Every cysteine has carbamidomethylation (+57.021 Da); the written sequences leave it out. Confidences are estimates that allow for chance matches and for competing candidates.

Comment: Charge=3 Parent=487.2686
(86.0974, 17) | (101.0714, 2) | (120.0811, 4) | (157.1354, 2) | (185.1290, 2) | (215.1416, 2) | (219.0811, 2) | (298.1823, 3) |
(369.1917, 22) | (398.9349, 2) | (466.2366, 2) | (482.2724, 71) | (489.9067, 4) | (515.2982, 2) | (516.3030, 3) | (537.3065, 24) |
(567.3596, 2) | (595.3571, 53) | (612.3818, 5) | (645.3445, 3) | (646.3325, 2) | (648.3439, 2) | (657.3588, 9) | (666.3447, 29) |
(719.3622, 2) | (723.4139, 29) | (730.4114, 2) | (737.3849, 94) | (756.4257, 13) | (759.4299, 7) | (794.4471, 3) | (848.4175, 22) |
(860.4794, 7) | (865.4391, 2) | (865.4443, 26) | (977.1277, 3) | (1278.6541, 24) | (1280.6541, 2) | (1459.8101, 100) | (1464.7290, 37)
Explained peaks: y4 (537.3065) | y5 +E (666.3447) | y6 +A (737.3849) | y7 +Q (865.4391) | b3 +RPD (369.1917) | b4 +I (482.2724) | b5 +L (595.3571) | b5++ (298.1823) | b6 +Q (723.4139) | b7 +A (794.4471) | b11++ (657.3588) | y5-H2O (648.3439) | y6-H2O (719.3622) | y7-NH3 (848.4175) | a5 (567.3596) | immonium L/I (86.0974) | immonium Q (101.0714)
Possible sequences:
- RPDILQAEYNLK: 0.99
Modifications: none; Calculated monoisotopic mass: 1458.7831 Da; Precursor mass error: +0.6 ppm; Intensity explained: 60%; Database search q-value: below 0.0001; Neutral mass: 1458.784 Da; Order taken from the database: R1-D3, Y9-L11

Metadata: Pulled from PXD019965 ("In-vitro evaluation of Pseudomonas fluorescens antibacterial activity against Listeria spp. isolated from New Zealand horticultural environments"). Taxon: Pseudomonas fluorescens. Sample conditions: material: cells; medium: BHI broth; time: 24 h growth; extract: whole-cell lysate, tryptic digest. Digestion enzyme: trypsin. Acquisition was done on TripleTOF 6600.